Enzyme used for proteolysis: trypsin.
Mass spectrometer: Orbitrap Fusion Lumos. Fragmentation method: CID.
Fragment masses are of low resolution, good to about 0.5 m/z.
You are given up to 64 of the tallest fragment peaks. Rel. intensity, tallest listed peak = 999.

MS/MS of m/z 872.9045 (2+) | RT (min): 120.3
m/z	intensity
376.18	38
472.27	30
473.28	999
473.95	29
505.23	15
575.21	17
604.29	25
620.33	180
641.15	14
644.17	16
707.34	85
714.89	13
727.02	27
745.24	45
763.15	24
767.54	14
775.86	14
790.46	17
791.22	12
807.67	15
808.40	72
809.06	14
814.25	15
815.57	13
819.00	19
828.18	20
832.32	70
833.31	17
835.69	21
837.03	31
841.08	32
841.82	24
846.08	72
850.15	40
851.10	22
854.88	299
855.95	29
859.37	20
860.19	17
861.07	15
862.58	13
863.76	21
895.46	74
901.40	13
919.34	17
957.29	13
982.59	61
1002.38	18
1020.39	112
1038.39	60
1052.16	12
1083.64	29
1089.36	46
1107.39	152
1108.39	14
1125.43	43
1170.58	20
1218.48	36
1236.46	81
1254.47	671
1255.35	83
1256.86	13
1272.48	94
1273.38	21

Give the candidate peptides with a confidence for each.
  [Acetyl]-SDQDSSTSSTSFPK[TMT6plex] - 0.99

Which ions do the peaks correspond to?
y1 at 376.18; y2 at 473.28; y3 at 620.33; y4 at 707.34; y5 at 808.40; y6 at 895.46; y7 at 982.59; y8 at 1083.64; b7 at 763.15; b8 at 850.15; b10 at 1038.39; b11 at 1125.43; b12 at 1272.48; b7-H2O at 745.24; b8-H2O at 832.32; b10-H2O at 1020.39; b11-H2O at 1107.39; b12-H2O at 1254.47; b8 isotope at 851.10; b12-H2O isotope at 1255.35; b12 isotope at 1273.38

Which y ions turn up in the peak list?
y1, y2, y3, y4, y5, y6, y7 and y8.

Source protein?
ATP-dependent 6-phosphofructokinase, platelet type (Pfkp, P47860), residues 2 to 15.